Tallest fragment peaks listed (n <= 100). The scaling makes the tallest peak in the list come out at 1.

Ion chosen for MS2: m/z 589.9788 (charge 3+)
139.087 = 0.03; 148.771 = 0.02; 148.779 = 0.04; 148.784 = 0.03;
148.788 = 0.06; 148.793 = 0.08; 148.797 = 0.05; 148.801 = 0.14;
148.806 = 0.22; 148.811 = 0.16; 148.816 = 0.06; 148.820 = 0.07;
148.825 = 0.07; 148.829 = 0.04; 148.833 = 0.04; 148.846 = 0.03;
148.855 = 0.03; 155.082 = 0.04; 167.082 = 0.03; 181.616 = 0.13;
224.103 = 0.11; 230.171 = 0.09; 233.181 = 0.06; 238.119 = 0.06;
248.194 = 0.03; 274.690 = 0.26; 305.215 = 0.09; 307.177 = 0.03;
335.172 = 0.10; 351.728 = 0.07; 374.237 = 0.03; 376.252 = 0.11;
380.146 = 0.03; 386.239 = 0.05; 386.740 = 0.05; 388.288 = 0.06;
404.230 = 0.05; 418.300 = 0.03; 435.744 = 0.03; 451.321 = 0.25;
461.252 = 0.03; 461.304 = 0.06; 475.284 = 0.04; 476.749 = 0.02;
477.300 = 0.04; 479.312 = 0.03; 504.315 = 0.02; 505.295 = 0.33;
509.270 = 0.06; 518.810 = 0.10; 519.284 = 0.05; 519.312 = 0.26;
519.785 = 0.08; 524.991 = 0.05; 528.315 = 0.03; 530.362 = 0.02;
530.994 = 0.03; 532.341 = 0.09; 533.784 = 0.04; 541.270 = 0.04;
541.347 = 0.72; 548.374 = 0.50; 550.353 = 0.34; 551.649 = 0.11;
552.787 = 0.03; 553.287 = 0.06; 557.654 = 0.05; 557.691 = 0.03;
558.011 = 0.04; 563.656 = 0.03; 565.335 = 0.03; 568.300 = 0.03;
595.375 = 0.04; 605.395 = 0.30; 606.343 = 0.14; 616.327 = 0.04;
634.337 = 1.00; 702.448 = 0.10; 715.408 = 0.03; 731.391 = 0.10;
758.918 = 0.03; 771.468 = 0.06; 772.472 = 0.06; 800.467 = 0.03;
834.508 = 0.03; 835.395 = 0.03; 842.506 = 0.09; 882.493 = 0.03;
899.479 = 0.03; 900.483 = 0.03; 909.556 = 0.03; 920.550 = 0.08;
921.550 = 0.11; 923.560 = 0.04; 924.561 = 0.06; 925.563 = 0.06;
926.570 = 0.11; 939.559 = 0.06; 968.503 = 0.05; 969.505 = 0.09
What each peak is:
int PG	155.08
y2++	274.69
cleaved tag	305.22
y4++	351.73
b1	376.25
y5-H3PO4++	386.24
y1	451.32
a2	477.30
b2	505.30
y8-H3PO4++	518.81
y2-H2O	530.36
y2	548.37
y3	605.40
a3	606.34
b3-H2O	616.33
b3	634.34
y4	702.45
b4	731.39
y5-H3PO4	771.47
y6-H3PO4	842.51
b6	899.48
b6 isotope	900.48
y7-H3PO4	939.56
b7-H3PO4	968.50
Candidates, best first:
1) [TMTpro]-AEEPPAS[Phospho]PGPK[TMTpro]	high
PTMs: a TMTpro tag on the N-terminus, phosphorylation on S7 and a TMTpro tag on K11
Chemical formula: C63[13C]14H125N14[15N]4O26P
Monoisotopic mass: 1766.9101 Da
Precursor mass error: +2.5 ppm
Intensity explained: 42%
Protein: DDB1- and CUL4-associated factor 5 (Dcaf5, Q80T85)
Protein positions: 793-803
Observed mass: 1766.915 Da
Stretches of unproven order: P5-A6

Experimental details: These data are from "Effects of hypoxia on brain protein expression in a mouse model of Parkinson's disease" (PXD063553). Organism(s): Mus musculus. Recorded for this sample: strain: C57BL/6J; material: substantia nigra; extract: phosphopeptide enrichment (Fe-NTA); method: TMTpro multiplex, Orbitrap LC-MS/MS; mixed conditions: alpha-synuclein monomer or preformed fibril injection, normoxia (21% oxygen) or hypoxia (11% oxygen). Enzyme used for proteolysis: trypsin. Fragmentation used: HCD.